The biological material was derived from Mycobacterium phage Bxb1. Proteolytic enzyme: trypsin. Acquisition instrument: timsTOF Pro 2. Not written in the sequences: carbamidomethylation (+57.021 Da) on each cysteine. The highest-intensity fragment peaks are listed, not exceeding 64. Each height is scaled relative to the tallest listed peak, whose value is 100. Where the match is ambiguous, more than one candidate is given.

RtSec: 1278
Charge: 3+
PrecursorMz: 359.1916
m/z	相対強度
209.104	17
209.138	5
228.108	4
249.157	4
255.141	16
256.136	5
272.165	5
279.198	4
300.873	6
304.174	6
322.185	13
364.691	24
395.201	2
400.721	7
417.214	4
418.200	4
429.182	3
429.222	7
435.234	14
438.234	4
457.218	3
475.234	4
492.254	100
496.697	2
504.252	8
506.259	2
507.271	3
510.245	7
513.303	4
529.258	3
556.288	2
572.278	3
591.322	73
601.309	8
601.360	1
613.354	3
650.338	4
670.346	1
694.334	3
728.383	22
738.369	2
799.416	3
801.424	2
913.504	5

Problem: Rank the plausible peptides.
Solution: YLAHVGYPR
How sure: 99%

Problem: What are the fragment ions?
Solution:
492.254  y4
591.322  y5
364.691  y6²⁺
728.383  y6
209.104  internal-AH
255.141  y2-NH3
435.234  y3
322.185  internal-LAH
418.200  y3-NH3
475.234  y4-NH3
249.157  a2
417.214  internal-VGYP
799.416  y7
457.218  internal-HVGY

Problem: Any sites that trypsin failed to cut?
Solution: No missed cleavages.

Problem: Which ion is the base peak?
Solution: Identity of m/z 492.254: y4 - the last 4 residues (GYPR), charge 1+.

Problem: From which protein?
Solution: Portal protein (11, Q9B0B0), residues 54 to 62.